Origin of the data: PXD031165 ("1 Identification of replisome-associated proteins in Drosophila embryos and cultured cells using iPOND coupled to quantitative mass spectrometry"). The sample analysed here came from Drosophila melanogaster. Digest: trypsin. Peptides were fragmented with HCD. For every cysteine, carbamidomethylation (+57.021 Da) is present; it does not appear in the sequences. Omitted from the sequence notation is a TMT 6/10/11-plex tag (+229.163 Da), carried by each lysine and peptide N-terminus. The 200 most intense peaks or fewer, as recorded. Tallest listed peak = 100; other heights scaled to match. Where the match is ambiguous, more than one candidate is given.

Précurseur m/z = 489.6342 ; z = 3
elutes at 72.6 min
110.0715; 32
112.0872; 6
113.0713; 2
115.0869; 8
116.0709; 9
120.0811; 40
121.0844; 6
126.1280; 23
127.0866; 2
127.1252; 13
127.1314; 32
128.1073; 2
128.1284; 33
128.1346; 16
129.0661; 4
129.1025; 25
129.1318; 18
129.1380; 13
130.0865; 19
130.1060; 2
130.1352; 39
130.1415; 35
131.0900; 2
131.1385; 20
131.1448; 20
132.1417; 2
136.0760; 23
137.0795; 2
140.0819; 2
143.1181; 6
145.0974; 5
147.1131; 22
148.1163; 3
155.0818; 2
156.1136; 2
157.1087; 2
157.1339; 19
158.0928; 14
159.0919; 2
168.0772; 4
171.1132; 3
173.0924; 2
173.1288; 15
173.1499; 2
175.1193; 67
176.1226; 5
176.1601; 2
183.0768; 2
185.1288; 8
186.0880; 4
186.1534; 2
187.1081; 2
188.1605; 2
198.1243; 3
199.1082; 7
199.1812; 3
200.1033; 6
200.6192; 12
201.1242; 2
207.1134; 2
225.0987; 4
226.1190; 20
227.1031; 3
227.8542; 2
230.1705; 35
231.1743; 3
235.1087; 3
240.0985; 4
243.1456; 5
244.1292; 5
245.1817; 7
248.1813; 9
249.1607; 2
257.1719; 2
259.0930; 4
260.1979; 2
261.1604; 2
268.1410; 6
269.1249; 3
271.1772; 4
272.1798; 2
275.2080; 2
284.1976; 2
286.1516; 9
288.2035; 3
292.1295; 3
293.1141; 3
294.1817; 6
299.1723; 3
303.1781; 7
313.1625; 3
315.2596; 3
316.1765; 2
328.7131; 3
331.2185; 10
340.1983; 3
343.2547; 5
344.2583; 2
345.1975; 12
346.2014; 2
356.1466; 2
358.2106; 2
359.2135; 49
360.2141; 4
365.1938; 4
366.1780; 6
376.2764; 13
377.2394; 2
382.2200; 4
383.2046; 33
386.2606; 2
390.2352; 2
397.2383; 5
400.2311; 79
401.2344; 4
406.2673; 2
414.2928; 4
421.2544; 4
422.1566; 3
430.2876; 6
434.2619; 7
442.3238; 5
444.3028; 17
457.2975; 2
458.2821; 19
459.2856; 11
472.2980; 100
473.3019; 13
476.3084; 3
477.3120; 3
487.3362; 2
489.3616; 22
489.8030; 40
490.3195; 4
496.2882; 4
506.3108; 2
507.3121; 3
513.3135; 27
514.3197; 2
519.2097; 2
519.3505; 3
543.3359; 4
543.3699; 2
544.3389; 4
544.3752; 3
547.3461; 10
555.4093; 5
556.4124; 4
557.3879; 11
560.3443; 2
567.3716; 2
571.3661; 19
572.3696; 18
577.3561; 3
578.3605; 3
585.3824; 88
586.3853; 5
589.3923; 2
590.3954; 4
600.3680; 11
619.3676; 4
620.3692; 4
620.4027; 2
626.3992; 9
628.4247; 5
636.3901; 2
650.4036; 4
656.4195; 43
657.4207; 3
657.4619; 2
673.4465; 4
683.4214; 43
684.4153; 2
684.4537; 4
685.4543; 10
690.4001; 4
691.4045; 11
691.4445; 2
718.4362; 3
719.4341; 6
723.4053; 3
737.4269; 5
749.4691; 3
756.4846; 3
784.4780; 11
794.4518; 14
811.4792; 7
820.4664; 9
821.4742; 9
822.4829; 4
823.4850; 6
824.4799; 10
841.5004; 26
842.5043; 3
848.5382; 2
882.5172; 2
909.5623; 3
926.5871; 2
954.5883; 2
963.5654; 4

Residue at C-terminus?
Arginine (R).

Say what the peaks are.
175.1193 [y1 +R] | 303.1781 [y2 +Q] | 400.2311 [y3 +P] | 200.6192 [y3++] | 513.3135 [y4 +L] | 626.3992 [y5 +L] | 683.4214 [y6 +G] | 811.4792 [y7 +Q] | 882.5172 [y8 +A] | 359.2135 [b1 +E] | 472.2980 [b2 +L] | 585.3824 [b3 +L] | 656.4195 [b4 +A] | 784.4780 [b5 +Q] | 841.5004 [b6 +G] | 954.5883 [b7 +L] | 157.1087 [y1-H2O] | 158.0928 [y1-NH3] | 286.1516 [y2-NH3] | 382.2200 [y3-H2O] | 383.2046 [y3-NH3] | 496.2882 [y4-NH3] | 794.4518 [y7-NH3] | 567.3716 [b3-H2O] | 823.4850 [b6-H2O] | 824.4799 [b6-NH3] | 331.2185 [a1] | 444.3028 [a2] | 557.3879 [a3] | 628.4247 [a4] | 756.4846 [a5] | 926.5871 [a7] | 143.1181 [internal GL-CO] | 157.1339 [internal LA-CO] | 171.1132 [internal GL] | 185.1288 [internal LA] | 186.0880 [internal QG] | 198.1243 [internal PQ-CO] | 200.1033 [internal AQ] | 226.1190 [internal PQ] | 284.1976 [internal GLL] | 299.1723 [internal QGL] | 112.0872 [Imm-R-NH3] | 230.1705 [cleaved tag] | 126.1280 [reporter ion] | 127.1252 [reporter ion] | 127.1314 [reporter ion] | 128.1284 [reporter ion] | 128.1346 [reporter ion] | 129.1318 [reporter ion] | 129.1380 [reporter ion] | 130.1352 [reporter ion] | 130.1415 [reporter ion] | 131.1385 [reporter ion] | 131.1448 [reporter ion] | 132.1417 [reporter ion 13C] | 176.1226 [y1 13C] | 231.1743 [cleaved tag 13C] | 360.2141 [b1 13C] | 401.2344 [y3 13C] | 473.3019 [b2 13C] | 514.3197 [y4 13C] | 586.3853 [b3 13C] | 657.4207 [b4 13C] | 842.5043 [b6 13C]

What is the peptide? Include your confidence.
ELLAQGLLPQR, very strong

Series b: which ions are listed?
b1, b2, b3, b4, b5, b6 and b7.

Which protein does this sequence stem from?
Eukaryotic translation initiation factor 3 subunit C (eIF3c, A1ZAX1), residues 610 to 620.